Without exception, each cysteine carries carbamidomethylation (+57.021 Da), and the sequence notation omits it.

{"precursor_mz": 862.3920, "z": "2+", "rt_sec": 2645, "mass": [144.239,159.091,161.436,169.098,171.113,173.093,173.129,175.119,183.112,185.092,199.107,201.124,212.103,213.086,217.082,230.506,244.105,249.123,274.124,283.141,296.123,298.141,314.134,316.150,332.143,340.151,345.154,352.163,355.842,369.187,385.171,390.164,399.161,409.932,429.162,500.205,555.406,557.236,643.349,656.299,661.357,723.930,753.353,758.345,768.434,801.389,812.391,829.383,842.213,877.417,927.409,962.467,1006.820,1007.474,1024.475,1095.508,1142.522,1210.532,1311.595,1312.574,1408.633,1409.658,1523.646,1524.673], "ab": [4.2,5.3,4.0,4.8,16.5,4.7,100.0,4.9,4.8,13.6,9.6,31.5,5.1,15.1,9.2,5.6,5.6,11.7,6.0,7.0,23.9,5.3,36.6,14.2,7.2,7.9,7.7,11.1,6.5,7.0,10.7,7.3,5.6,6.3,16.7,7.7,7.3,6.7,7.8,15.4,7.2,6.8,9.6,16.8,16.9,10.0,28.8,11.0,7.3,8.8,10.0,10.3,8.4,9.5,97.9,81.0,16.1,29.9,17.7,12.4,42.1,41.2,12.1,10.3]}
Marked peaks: 656.299 y5; 812.391 y6 +R; 927.409 y7 +D; 1024.475 y8 +P; 1095.508 y9 +A; 1210.532 y10 +D; 1311.595 y11 +T; 1408.633 y12 +P; 1523.646 y13 +D; 201.124 b2 +TV; 316.150 b3 +D; 249.123 y2-H2O; 183.112 b2-H2O; 298.141 b3-H2O; 173.129 a2; 169.098 internal AP; 171.113 internal PT-CO; 185.092 internal DP-CO; 199.107 internal PT; 213.086 internal DP; 217.082 internal TD; 296.123 internal DPT-H2O; 314.134 internal DPT; 369.187 internal PDR; 385.171 internal PTDA; 390.164 internal PYE; 429.162 internal DPTD; 758.345 internal PDRPYE
Interpretation: TVDPTDAPDRPYEFT
P(correct): 0.99
Modifications: none | Error: -2.5 ppm | Protein match: Argininosuccinate synthase (MMYC01_202371, A0A175W9J8) | Location: 225-239 | Precursor neutral mass: 1722.769 Da | Residues whose order the peaks leave open: T1-V2, P11-T15

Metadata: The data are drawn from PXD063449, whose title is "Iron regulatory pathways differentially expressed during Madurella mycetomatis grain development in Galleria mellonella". The sample is from Madurella mycetomatis. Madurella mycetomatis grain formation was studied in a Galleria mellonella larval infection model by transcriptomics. The sample: strain: MM55; material: mycelia; treatment: iron limitation; time: 7 days; medium: iron-deplete yeast nitrogen base with glucose and glutamine, pH 6.5; extract: SDS lysate, FASP tryptic digest. Digestion of the proteins employed trypsin. MS/MS on Q Exactive, fragmentation by HCD.